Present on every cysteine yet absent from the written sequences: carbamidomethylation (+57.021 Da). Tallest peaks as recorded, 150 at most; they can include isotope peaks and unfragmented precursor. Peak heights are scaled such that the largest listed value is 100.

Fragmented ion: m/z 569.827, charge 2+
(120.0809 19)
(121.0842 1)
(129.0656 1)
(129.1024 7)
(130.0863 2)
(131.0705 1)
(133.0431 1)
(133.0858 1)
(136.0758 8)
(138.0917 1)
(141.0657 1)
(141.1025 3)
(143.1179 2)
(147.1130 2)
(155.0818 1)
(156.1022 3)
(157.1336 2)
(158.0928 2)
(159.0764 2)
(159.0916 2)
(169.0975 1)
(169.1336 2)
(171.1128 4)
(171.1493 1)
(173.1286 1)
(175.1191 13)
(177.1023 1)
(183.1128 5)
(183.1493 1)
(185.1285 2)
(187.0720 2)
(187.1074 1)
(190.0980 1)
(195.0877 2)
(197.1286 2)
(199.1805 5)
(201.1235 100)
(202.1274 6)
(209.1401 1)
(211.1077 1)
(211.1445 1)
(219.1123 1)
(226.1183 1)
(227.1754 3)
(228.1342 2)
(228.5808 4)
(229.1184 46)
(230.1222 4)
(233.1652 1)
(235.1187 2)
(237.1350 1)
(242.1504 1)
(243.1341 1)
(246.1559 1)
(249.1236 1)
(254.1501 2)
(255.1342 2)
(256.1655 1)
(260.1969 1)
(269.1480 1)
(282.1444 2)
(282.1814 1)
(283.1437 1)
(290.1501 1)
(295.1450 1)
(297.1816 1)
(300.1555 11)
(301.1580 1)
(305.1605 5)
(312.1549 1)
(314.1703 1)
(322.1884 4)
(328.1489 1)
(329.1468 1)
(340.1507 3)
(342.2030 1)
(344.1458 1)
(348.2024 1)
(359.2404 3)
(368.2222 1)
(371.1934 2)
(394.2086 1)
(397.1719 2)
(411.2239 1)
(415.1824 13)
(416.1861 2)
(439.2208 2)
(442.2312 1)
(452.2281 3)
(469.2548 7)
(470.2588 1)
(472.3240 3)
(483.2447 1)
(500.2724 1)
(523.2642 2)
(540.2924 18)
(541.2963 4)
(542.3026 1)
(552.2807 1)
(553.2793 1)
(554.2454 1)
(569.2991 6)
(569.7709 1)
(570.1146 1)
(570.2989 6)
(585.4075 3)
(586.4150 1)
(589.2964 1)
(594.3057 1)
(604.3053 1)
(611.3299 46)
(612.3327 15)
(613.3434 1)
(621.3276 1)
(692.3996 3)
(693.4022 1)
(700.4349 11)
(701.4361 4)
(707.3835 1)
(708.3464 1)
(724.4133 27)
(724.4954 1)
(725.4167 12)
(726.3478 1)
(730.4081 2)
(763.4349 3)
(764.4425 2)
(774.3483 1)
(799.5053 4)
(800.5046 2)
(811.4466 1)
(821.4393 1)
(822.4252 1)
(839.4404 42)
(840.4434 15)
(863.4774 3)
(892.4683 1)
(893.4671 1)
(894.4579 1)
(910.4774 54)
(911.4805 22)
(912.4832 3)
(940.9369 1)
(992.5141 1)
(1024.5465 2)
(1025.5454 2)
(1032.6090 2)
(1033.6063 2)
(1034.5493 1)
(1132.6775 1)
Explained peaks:
175.12	y1
246.16	y2
359.24	y3
472.32	y4
585.41	y5
700.43	y6
799.51	y7
340.15	b3
439.22	b4
554.25	b5
158.09	y1-NH3
312.15	a3
411.22	a4
586.42	y5 M+1
701.44	y6 M+1
800.50	y7 M+1
Best candidate: [Gln->pyro-Glu]-QEVVDLLLAR (90%)
Modifications: cyclisation to pyroglutamate on the N-terminus | Elemental formula: C51H87N13O16 | Matched intensity: 8% | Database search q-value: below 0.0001 | Protein: Ankyrin repeat and KH domain-containing protein 1 (ANKHD1, Q8IWZ3) | Organism: Homo sapiens | Neutral mass: 1137.639 Da | Residues whose order the peaks leave open: Q1-V3

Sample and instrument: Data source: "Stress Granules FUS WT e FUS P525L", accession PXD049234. Organism of origin: Homo sapiens. The sample: material: stress granule immunoprecipitate; genotype: FUS wild type; treatment: anti-GFP pull-down (GFP-G3BP1); stress: sodium arsenite 0.5 mM. The peptides come from proteins digested with trypsin. Fragmentation by HCD; spectra measured on Orbitrap Exploris 480.